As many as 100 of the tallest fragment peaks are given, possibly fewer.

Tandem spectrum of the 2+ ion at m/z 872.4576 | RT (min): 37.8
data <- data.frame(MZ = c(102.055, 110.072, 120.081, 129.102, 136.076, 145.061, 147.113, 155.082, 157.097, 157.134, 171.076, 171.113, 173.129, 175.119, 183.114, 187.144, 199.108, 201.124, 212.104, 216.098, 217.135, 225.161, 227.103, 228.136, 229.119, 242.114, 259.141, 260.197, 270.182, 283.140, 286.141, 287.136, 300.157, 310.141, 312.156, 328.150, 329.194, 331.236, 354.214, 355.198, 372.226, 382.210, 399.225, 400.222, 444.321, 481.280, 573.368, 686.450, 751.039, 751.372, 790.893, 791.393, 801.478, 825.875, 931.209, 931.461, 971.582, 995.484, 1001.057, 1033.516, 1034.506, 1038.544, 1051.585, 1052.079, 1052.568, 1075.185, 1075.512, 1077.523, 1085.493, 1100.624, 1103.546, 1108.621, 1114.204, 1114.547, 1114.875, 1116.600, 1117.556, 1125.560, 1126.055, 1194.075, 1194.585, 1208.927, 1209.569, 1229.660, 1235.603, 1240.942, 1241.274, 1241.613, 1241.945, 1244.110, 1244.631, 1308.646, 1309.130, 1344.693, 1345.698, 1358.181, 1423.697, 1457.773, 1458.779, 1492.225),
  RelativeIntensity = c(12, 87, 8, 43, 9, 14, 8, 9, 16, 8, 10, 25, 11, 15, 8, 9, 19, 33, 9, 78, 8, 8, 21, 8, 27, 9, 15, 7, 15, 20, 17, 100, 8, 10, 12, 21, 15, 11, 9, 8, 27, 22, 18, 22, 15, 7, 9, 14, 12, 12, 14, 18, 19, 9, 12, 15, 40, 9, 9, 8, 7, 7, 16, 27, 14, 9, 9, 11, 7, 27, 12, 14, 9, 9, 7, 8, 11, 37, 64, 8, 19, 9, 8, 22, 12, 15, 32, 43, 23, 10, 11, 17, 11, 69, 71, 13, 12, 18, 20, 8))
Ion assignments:
y1 +K 147.113
y2 +L 260.197
y3 +A 331.236
y4 +L 444.321
y5 +E 573.368
y6 +L 686.450
y7 +D 801.478
y9 +GL 971.582
y10 +E 1100.624
y11 +E 1229.660
y12 +D 1344.693
y13 +I 1457.773
b2 +SG 145.061
b3 +A 216.098
b4 +A 287.136
b5 +I 400.222
y1-H2O 129.102
b5-H2O 382.210
a4 259.141
a5 372.226
GLD internal 286.141
AID internal 300.157
GLDL internal 399.225
imm. E 102.055
y12 iso1 1345.698
y13 iso1 1458.779
Top candidate: SGAAIDEEGLDLELALK
Conf.: 99%
Mods: none | Chemical formula: C75H126N18O29 | Precursor mass error: +3.9 ppm | Backbone bonds with an ion: 14 of 16 | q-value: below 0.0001 | Protein: Homoserine dehydrogenase (hom, Q6LWK7) | Location: 43-59 | Organism: Methanococcus maripaludis | Order taken from the database: S1-G2, G9-L10

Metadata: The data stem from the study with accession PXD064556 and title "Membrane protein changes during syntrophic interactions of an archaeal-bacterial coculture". Species listed for the study: Nitratidesulfovibrio vulgaris str. Hildenborough and Methanococcus maripaludis S2. Sample details: treatment: monoculture; material: whole cells; medium: CCMA medium, anaerobic, 37 °C; time: stationary phase. The proteins underwent trypsin digestion. The peptide ions were fragmented by HCD; the mass spectrometer was Orbitrap Exploris 480.